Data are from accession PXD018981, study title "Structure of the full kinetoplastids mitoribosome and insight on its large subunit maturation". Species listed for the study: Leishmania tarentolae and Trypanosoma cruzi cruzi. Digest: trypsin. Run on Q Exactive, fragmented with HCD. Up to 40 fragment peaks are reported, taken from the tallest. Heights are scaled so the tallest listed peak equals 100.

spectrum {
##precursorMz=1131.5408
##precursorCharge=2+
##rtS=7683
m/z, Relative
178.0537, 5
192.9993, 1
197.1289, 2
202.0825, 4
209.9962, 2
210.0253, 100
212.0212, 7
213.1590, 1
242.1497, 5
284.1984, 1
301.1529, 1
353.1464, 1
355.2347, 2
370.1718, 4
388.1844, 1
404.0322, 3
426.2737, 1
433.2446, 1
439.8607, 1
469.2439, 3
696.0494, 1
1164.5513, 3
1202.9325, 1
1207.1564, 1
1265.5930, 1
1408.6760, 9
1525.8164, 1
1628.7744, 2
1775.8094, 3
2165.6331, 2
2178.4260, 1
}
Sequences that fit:
1) SNVSVFGYPFPDESFEGKAGK, probability 90%
Elemental formula: C104H148N24O33; Intensity explained: 17%; Taxon: Leishmania tarentolae; Stretches of unproven order: S1-N2, G7-Y8, P9-F10, P11-K21
Identified fragments:
m/z 202.0825: b2
m/z 301.1529: b3
m/z 370.1718: b4-H2O
m/z 388.1844: b4
m/z 469.2439: b5-H2O
m/z 1164.5513: y11
m/z 1408.6760: y13
m/z 1628.7744: y15
m/z 1775.8094: y16